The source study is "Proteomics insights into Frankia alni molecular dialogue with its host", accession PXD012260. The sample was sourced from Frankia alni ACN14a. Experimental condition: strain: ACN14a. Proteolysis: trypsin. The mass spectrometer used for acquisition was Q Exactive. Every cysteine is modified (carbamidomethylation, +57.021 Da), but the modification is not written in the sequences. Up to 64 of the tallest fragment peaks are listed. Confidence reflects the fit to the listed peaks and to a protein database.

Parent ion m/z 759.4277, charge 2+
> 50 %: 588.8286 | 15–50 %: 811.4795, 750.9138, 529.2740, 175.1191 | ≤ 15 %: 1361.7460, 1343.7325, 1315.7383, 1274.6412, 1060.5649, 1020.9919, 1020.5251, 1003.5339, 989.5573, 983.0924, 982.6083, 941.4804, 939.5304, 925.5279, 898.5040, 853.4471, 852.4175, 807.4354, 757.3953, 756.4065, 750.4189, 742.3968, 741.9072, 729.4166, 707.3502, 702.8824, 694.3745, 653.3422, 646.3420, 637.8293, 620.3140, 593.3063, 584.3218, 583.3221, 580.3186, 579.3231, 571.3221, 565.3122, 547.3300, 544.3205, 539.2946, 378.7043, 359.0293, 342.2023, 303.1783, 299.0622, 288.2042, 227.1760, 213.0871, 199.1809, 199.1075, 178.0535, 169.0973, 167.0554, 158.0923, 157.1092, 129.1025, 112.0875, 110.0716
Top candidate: ILDVGGRVEKFER
Confidence: 0.99
Modifications: none | Share of listed intensity explained: 56% | Cleavages seen: 7 of 12 | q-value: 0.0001 | Taxon: Frankia alni
Annotation: 112.09 = immonium R-NH3, 157.11 = y1-H2O, 158.09 = y1-NH3, 175.12 = y1, 199.18 = a2, 227.18 = b2, 342.20 = b3, 539.29 = y9++, 579.32 = y4, 580.32 = y10-NH3++, 588.83 = y10++, 637.83 = y11-NH3++, 646.34 = y11++, 702.88 = y12++, 750.42 = p-H2O++, 750.91 = p-NH3++, 807.44 = y6, 939.53 = b9, 1003.53 = y8-NH3, 1274.64 = y11-NH3, 1315.74 = a12, 1343.73 = b12